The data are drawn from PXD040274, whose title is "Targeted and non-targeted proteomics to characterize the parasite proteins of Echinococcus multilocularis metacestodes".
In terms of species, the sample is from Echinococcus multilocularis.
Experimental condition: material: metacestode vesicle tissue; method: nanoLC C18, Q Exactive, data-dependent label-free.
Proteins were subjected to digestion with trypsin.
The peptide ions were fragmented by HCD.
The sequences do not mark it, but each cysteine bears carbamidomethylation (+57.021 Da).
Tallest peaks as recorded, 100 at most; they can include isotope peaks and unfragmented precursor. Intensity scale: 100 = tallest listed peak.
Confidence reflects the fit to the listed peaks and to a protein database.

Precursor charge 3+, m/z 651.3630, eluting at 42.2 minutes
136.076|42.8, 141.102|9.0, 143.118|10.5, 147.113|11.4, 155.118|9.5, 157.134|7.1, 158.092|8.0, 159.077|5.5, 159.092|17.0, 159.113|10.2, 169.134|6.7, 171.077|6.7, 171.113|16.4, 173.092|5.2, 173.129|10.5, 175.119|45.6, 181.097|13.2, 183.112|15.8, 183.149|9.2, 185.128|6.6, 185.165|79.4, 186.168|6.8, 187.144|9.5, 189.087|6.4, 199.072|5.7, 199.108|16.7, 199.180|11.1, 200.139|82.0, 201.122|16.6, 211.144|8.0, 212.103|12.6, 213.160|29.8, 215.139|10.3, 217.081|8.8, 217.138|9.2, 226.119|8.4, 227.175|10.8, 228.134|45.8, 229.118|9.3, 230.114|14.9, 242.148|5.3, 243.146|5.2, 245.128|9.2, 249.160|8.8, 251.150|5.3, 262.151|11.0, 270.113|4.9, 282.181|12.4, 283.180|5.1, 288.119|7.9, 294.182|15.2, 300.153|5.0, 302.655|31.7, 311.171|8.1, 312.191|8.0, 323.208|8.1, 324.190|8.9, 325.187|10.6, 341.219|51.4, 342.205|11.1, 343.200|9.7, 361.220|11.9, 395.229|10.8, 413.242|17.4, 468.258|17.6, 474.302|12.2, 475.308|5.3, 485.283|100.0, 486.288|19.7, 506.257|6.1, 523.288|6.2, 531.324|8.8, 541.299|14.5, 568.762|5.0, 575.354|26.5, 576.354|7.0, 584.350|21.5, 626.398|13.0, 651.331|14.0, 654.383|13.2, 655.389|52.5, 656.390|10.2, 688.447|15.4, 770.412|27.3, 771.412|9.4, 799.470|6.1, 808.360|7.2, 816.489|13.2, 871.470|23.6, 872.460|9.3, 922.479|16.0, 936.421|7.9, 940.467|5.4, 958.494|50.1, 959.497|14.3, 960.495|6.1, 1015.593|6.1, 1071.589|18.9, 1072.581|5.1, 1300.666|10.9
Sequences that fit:
1. NLLPTITQLSTDAVPNVR | 99%
Modifications: none
Elemental formula: C85H146N24O28
Precursor mass error: -3.4 ppm
Bonds covered: 11 of 17
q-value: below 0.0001
Protein match: Serine:threonine protein phosphatase 2A 65 kDa (A0A068Y1G7)
Residues: 525-542
Protein's organism: Echinococcus multilocularis
Measured neutral mass: 1951.067 Da
Residues whose order the peaks leave open: N1-L2, P4-I6, T7-Q8, P15-V17
Identified fragments:
175.119 → y1
485.283 → y4
243.146 → y4(2+)
584.350 → y5
655.389 → y6
770.412 → y7
871.470 → y8
958.494 → y9
1071.589 → y10
1300.666 → y12
228.134 → b2
341.219 → b3
158.092 → y1-17
468.258 → y4-17
940.467 → y9-18
323.208 → b3-18
324.190 → b3-17
200.139 → a2
288.119 → int TDA
294.182 → int LPT-18
311.171 → int VPN
312.191 → int LPT
325.187 → int ITQ-18
343.200 → int ITQ
413.242 → int PTIT
541.299 → int PTITQ
654.383 → int PTITQL
486.288 → y4 isotope
656.390 → y6 isotope
771.412 → y7 isotope
959.497 → y9 isotope
960.495 → y9 2nd isotope